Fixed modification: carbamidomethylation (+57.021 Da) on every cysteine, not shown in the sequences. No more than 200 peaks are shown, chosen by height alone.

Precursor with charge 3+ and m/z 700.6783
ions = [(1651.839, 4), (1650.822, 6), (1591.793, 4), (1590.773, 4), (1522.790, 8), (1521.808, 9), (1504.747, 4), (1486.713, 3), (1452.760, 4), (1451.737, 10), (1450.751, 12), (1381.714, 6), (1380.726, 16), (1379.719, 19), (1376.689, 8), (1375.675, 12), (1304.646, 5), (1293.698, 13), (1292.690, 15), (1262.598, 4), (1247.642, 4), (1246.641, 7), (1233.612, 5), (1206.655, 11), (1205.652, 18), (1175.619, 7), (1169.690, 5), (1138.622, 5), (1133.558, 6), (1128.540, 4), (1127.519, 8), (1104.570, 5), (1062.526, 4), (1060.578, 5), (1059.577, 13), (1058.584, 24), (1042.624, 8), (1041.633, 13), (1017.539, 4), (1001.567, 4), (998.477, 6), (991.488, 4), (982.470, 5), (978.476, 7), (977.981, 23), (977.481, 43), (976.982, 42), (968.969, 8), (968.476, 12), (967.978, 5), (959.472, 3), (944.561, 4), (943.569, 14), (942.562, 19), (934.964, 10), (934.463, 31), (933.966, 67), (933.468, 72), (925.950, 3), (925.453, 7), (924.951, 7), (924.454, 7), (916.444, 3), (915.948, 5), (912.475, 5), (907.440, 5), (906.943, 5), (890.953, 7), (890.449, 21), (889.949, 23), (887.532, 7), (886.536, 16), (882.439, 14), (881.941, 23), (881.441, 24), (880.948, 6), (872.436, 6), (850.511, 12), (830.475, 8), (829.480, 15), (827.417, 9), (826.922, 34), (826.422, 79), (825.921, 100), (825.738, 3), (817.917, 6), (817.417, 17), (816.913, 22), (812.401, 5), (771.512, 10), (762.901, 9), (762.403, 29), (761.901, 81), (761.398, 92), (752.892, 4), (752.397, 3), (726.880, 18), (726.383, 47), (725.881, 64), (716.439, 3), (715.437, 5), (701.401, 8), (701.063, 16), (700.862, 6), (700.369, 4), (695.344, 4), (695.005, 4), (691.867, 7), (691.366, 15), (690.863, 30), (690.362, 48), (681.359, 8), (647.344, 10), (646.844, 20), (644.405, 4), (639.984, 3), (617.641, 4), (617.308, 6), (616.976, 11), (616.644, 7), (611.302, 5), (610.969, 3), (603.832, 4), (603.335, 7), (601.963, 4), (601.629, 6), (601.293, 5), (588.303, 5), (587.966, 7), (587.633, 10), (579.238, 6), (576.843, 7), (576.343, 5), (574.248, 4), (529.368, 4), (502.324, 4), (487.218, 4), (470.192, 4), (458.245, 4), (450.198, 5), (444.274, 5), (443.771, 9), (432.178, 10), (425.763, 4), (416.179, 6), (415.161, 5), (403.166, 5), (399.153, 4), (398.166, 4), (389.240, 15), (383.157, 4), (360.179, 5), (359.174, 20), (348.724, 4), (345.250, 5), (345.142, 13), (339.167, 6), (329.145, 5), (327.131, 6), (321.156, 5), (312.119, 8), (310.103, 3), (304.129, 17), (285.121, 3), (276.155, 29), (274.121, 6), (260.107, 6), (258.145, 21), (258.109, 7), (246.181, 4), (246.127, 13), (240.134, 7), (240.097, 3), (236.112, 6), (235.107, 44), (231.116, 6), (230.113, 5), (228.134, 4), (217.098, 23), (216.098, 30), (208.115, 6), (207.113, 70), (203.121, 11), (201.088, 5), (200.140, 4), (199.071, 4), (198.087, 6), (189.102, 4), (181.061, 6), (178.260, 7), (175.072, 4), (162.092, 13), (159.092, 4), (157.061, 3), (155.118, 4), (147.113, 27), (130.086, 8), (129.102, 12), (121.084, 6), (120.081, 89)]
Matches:
1. FSSQEAASSFGDDRLLIEK	99%
Modifications: none
Elemental formula: C91H142N24O33
Monoisotopic mass: 2099.0171 Da
Intensity explained: 74%
Cleavages seen: 17 of 18
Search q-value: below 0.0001
Observed mass: 2099.013 Da
Order not shown by the fragments: R14-L15
Annotation: 120.081 imm F, 121.084 imm F iso1, 129.102 y1-H2O, 130.086 y1-NH3, 147.113 y1, 157.061 int SS-H2O, 175.072 int SS, 198.087 int SQ-H2O, 201.088 int EA, 207.113 a2, 208.115 a2 iso1, 216.098 int SQ, 217.098 b2-H2O, 230.113 int AAS, 235.107 b2, 236.112 b2 iso1, 240.097 int QE-H2O, 258.109 int QE, 258.145 y2-H2O, 276.155 y2, 304.129 b3-H2O, 327.131 int SQE-H2O, 329.145 int QEA, 345.142 int SQE, 389.240 y3, 416.179 int SQEA, 443.771 y7++, 444.274 y7++ iso1, 450.198 b4, 502.324 y4, 579.238 b5, 603.335 y10++, 603.832 y10++ iso1, 646.844 y11++, 647.344 y11++ iso1, 681.359 y12-H2O++, 690.362 y12++, 690.863 y12++ iso1, 691.366 y12++ iso2, 691.867 y12++ iso3, 695.005 parent-NH3+++, 695.344 parent-NH3+++ iso1, 725.881 y13++, 726.383 y13++ iso1, 726.880 y13++ iso2, 752.397 y14-H2O++, 752.892 y14-NH3++, 761.398 y14++, 761.901 y14++ iso1, 762.403 y14++ iso2, 762.901 y14++ iso3, 771.512 y6, 816.913 y15-H2O++, 817.417 y15-H2O++ iso1, 817.917 y15-H2O++ iso2, 825.921 y15++, 826.422 y15++ iso1, 826.922 y15++ iso2, 827.417 y15++ iso3, 880.948 y16-H2O++, 881.441 y16-NH3++, 881.941 y16-NH3++ iso1, 882.439 y16-NH3++ iso2, 886.536 y7, 887.532 y7 iso1, 889.949 y16++, 890.449 y16++ iso1, 890.953 y16++ iso2, 924.454 y17-H2O++, 924.951 y17-H2O++ iso1, 925.453 y17-H2O++ iso2, 925.950 y17-H2O++ iso3, 933.468 y17++, 933.966 y17++ iso1, 934.463 y17++ iso2, 934.964 y17++ iso3, 967.978 y18-H2O++, 968.476 y18-H2O++ iso1, 968.969 y18-H2O++ iso2, 976.982 y18++, 977.481 y18++ iso1, 977.981 y18++ iso2, 978.476 y18++ iso3, 1001.567 y8, 1058.584 y9, 1205.652 y10, 1206.655 y10 iso1, 1292.690 y11, 1293.698 y11 iso1, 1379.719 y12, 1380.726 y12 iso1, 1450.751 y13, 1650.822 y15, 1651.839 y15 iso1
Further peaks fit a co-eluting peptide: VMQVLNADAIVVK, charge 2, m/z 700.40; its peaks: 231.116 b2, 246.181 y2, 345.250 y3, 359.174 b3, 458.245 b4, 529.368 y5, 715.437 y7, 829.480 y8, 942.562 y9, 1041.633 y10, 1169.690 y11

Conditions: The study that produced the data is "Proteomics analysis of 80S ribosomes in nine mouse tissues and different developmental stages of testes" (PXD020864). Species sampled: Mus musculus. The sample: material: kidney; time: adult; extract: 80S ribosome (monosome) proteins. Digest: trypsin. Spectra from Orbitrap Fusion Lumos, fragmentation method HCD.